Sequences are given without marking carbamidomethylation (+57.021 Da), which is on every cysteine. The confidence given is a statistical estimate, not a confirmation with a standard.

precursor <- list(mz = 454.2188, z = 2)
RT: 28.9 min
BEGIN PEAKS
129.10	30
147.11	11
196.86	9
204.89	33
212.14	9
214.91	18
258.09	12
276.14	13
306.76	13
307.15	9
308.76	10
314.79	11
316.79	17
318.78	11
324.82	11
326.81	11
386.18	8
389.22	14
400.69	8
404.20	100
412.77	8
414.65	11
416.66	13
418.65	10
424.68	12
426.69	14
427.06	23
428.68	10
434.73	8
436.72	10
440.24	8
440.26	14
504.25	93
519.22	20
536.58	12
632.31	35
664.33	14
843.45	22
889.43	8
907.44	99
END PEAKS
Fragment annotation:
ion	m/z
y1-H2O	129.10
b2	276.14
y2	307.15
b3	389.22
y3	404.20
b4	504.25
y4	519.22
y5	632.31
prec	907.44
Proposed peptide: M(ox)KLDPCK, 99%
Modified residues: oxidation on M1; Formula: C37H66N10O12S2; Intensity explained: 51%; Cleavages seen: 4 of 6; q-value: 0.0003; Observed mass: 906.423 Da; Stretches of unproven order: M1-K2, C6-K7

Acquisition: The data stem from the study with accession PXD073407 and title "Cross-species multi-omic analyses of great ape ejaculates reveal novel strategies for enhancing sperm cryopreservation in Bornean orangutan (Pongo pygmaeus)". Species in the dataset: Pan troglodytes and Pongo pygmaeus. The proteins were cleaved with trypsin. Which instrument? Orbitrap Fusion.